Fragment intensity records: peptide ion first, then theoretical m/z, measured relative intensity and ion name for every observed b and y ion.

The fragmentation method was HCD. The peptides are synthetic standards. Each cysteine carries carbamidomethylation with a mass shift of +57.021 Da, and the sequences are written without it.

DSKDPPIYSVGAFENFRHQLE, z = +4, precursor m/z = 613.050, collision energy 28
148.060 19 y1
203.066 2 b2
261.145 4 y2
272.124 2 b5++
320.650 21 b6++
331.161 2 b3
377.193 4 b7++
446.188 5 b4
458.724 7 b8++
482.909 2 y12+++
502.240 7 b9++
526.262 2 y4
536.762 2 y8++
543.241 19 b5
566.274 3 y14+++
610.296 9 y9++
640.294 4 b6
645.815 12 y10++
674.326 100 y11++
682.363 2 y5
723.860 30 y12++
753.378 42 b7
767.376 57 y13++
848.908 38 y14++
905.450 2 y15++
916.441 5 b8
943.474 3 y7
1003.473 5 b9

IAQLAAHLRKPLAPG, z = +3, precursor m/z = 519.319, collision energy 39
173.092 100 y2
185.128 20 b2
244.129 14 y3
313.187 20 b3
426.271 1 b4
426.277 1 y8++
454.266 2 y5
494.806 4 y9++
530.325 4 y10++
565.843 9 y11++
582.361 2 y6
600.372 5 b11++
622.385 12 y12++
686.415 4 y13++
705.404 2 b7
721.933 9 y14++
738.462 5 y7
851.546 8 y8
988.605 8 y9
1059.642 7 y10
1130.679 9 y11
1199.737 4 b11
1243.763 5 y12

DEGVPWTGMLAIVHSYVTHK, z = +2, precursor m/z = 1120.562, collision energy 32
147.113 4 y1
245.077 28 b2
284.172 12 y2
302.098 85 b3
385.219 10 y3
401.167 12 b4
484.288 5 y4
647.351 6 y5
734.383 16 y6
778.916 14 y14++
785.346 4 b7
871.442 33 y7
871.956 3 y15++
920.482 100 y16++
970.510 29 y8
1063.049 3 y19++
1083.595 20 y9
1154.632 28 y10
1157.530 3 b11
1267.716 13 y11
1398.756 5 y12
1455.778 31 y13
1556.825 30 y14
1742.905 4 y15
1839.957 32 y16

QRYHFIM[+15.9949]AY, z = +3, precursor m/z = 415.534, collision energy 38
182.081 40 y1
253.118 2 y2
285.167 5 b2
293.148 49 b4++
366.682 65 b5++
423.224 15 b6++
448.230 5 b3
496.742 4 b7++
585.289 100 b4
732.358 30 b5
845.442 4 b6

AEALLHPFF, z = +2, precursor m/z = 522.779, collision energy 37
166.086 14 y1
201.087 100 b2
272.124 30 b3
313.155 18 y2
385.208 4 b4
387.221 1 y6++
410.207 55 y3
498.292 1 b5
547.266 11 y4
635.351 2 b6
660.350 6 y5
732.404 1 b7
773.434 5 y6
844.472 15 y7
973.514 1 y8

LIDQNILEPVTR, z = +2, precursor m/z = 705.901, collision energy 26
175.119 24 y1
227.175 34 b2
276.167 8 y2
342.202 11 b3
470.261 10 b4
472.288 72 y4
584.304 24 b5
592.817 5 y10++
601.330 41 y5
649.359 10 y11++
697.388 37 b6
714.414 100 y6
827.499 26 y7
941.541 30 y8
1184.627 40 y10

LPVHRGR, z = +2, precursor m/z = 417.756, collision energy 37
175.119 56 y1
211.144 10 b2
232.140 16 y2
361.214 100 y6++
525.300 11 y4
624.369 11 y5

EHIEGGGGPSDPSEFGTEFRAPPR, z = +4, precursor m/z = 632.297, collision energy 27
175.119 1 y1
267.109 5 b2
340.654 1 b7++
369.164 1 b8++
369.224 1 y3
372.219 3 y6++
380.193 5 b3
417.691 1 b9++
436.741 1 y7++
440.262 1 y4
461.207 2 b10++
487.264 1 y8++
497.584 43 y13+++
509.235 5 b4
515.775 8 y9++
518.720 4 b11++
535.927 3 y14+++
566.257 1 b5
567.247 1 b12++
589.309 19 y10++
597.288 10 y16+++
616.295 2 y17+++
623.278 5 b6
635.303 1 y18+++
653.831 12 y11++
675.284 1 b14++
680.300 7 b7
697.347 23 y12++
737.321 30 b8
743.431 1 y6
745.873 100 y13++
754.026 1 y22+++
803.386 12 y14++
846.902 10 y15++
895.429 2 y16++
921.406 2 b10
1009.472 1 y20++
1036.433 14 b11

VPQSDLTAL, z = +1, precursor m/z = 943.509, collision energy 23
197.128 3 b2
304.187 1 y3
325.187 10 b3
412.219 8 b4
527.246 27 b5
619.330 3 y6
640.330 68 b6
741.378 68 b7
747.388 8 y7
812.415 100 b8
844.441 27 y8

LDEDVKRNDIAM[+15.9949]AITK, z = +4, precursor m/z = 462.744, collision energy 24
147.113 3 y1
181.126 1 y3++
216.644 1 y4++
229.118 8 b2
248.160 7 y2
290.162 1 y5++
325.681 2 y6++
358.161 1 b3
361.245 3 y3
362.512 5 b9+++
382.223 1 y7++
400.207 1 b10+++
423.886 2 b11+++
426.240 1 y11+++
432.282 8 y4
459.262 28 y12+++
472.898 2 b12+++
473.188 6 b4
485.751 1 b8++
496.577 1 b13+++
497.605 3 y13+++
540.619 14 y14+++
543.265 7 b9++
567.954 1 b15+++
572.256 1 b5
574.808 2 y10++
578.961 100 y15+++
599.807 2 b10++
635.325 6 b11++
638.856 3 y11++
650.354 6 y6
688.390 1 y12++
700.351 1 b6
708.843 2 b12++
744.362 4 b13++
745.903 2 y13++
763.438 2 y7
800.904 1 b14++
970.495 1 b8
1085.522 1 b9

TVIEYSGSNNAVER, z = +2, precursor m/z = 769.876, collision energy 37
175.119 29 y1
201.123 100 b2
304.162 11 y2
314.207 14 b3
403.230 9 y3
443.250 9 b4
474.267 10 y4
588.310 9 y5
702.353 11 y6
789.385 13 y7
846.406 50 y8
933.438 90 y9
1096.502 83 y10
1225.544 52 y11
1338.628 23 y12

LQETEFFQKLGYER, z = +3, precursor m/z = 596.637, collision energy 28
175.119 4 y1
242.150 28 b2
304.162 1 y2
319.169 1 y5++
371.193 4 b3
383.216 2 y6++
447.246 1 y7++
467.225 2 y3
472.240 1 b4
520.780 5 y8++
524.246 16 y4
594.314 13 y9++
601.283 1 b5
637.330 12 y5
658.835 8 y10++
709.359 27 y11++
748.351 1 b6
773.880 100 y12++
837.910 17 y13++
893.484 6 y7
1040.552 5 y8
1151.573 1 b9
1187.621 2 y9
1316.663 1 y10
1417.711 1 y11

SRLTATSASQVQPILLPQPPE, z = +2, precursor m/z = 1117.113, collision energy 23
244.140 1 b2
245.113 6 y2
342.166 100 y3
357.224 1 b3
458.272 1 b4
470.225 1 y4
529.309 1 b5
567.277 31 y5
615.826 1 b12++
630.357 1 b6
664.352 1 b13++
680.361 9 y6
717.389 1 b7
720.894 2 b14++
777.436 3 b15++
788.426 1 b8
793.445 1 y7
833.978 4 b16++
875.458 1 b9
882.504 1 b17++
946.534 2 b18++
995.060 2 b19++
1003.582 6 y9
1043.586 1 b20++
1102.585 5 b11
1131.641 2 y10
1230.644 13 b12
1327.696 1 b13
1440.781 5 b14
1445.800 1 y13
1553.865 8 b15
1666.949 33 b16
1764.001 1 b17
1892.060 20 b18